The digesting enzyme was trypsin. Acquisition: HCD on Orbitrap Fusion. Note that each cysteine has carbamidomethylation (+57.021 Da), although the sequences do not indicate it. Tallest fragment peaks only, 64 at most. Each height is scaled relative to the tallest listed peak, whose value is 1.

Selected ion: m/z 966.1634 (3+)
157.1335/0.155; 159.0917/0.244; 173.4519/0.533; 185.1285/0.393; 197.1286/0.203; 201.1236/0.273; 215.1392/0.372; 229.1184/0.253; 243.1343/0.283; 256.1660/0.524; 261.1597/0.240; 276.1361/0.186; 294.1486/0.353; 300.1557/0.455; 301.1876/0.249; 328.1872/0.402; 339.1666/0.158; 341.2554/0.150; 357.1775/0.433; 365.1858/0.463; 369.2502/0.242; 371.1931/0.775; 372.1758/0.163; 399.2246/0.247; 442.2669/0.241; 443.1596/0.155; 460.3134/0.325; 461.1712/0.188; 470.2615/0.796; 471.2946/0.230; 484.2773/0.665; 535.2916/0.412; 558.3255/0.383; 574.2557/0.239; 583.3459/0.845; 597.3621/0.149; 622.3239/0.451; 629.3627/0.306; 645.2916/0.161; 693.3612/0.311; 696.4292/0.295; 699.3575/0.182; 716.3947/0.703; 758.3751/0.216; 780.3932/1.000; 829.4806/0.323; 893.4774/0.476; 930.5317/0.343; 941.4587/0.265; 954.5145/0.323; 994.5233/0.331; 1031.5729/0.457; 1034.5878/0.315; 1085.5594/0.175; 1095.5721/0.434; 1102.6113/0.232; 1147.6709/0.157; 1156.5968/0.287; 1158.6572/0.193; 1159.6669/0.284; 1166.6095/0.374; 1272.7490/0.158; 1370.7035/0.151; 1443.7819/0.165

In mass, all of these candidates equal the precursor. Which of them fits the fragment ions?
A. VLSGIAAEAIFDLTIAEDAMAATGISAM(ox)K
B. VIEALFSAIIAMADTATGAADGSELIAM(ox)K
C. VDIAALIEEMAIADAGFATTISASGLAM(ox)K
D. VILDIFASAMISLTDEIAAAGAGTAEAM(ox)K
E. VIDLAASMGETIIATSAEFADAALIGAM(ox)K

C
b and y ions matched to peaks: 3 for A, 2 for B, 19 for C, 3 for D and 5 for E.

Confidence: 99%
Interpreted peaks:
256.1660: int. IAA
276.1361: y2-H2O
294.1486: y2
300.1557: int. DIA
301.1876: y3-CH4SO
328.1872: b3
365.1858: y3
369.2502: int. IAAL
371.1931: int. DIAA
372.1758: int. IEE
399.2246: b4
442.2669: a5
461.1712: int. EEMA
470.2615: b5
471.2946: y5-CH4SO
535.2916: y5
558.3255: y6-CH4SO
583.3459: b6
622.3239: y6
629.3627: y7-CH4SO
693.3612: y7
696.4292: b7
716.3947: y8-CH4SO
780.3932: y8
829.4806: y9-CH4SO
893.4774: y9
930.5317: y10-CH4SO
954.5145: b9
994.5233: y10
1031.5729: y11-CH4SO
1085.5594: b10
1095.5721: y11
1102.6113: y12-CH4SO
1156.5968: b11
1166.6095: y12
1370.7035: y14